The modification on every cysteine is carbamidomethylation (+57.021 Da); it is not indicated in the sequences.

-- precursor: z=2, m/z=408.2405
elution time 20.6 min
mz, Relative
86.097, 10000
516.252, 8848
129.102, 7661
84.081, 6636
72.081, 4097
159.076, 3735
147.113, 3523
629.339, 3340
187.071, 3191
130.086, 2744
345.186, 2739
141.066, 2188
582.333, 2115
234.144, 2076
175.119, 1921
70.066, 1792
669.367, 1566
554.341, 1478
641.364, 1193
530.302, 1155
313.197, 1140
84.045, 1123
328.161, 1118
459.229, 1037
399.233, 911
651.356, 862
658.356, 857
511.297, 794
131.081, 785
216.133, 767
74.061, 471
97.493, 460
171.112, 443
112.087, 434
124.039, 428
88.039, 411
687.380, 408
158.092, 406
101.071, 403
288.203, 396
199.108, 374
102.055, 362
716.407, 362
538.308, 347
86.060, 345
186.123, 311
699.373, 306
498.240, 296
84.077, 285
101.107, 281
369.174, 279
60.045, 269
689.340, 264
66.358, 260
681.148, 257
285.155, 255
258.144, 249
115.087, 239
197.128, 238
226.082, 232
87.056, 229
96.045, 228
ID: VGRPTASK
How sure: moderate, 80%
Next best: KEPRASK, very low, 15%
Different peptides fit this precursor.
Measured neutral mass: 814.466 Da
Peaks accounted for for the leading candidate:
  129.102 a_2
  84.081 imm K-NH3
  72.081 imm V
  147.113 y_1
  130.086 y_1-NH3
  582.333 b_6
  234.144 y_2
  70.066 imm P
  669.367 b_7
  554.341 a_6
  641.364 y_6-H2O
  313.197 b_3
  399.233 parent-H2O(2+)
  651.356 b_7-H2O
  511.297 b_5
  216.133 y_2-H2O
  74.061 imm T
  112.087 imm R-NH3
  716.407 y_7
  699.373 y_7-NH3
  101.107 imm K
  60.045 imm S

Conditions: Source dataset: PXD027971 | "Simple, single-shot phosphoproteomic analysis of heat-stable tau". Species in the dataset: Macaca mulatta and Rattus norvegicus. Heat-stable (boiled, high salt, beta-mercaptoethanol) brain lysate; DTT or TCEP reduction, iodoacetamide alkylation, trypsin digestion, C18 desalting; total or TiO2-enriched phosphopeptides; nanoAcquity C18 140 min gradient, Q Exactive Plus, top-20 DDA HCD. Recorded for this sample: material: dorsolateral prefrontal cortex; time: 25.3 years of age; age group: aged; extract: heat-stable fraction, total lysate (unenriched). Digestion of the proteins employed trypsin.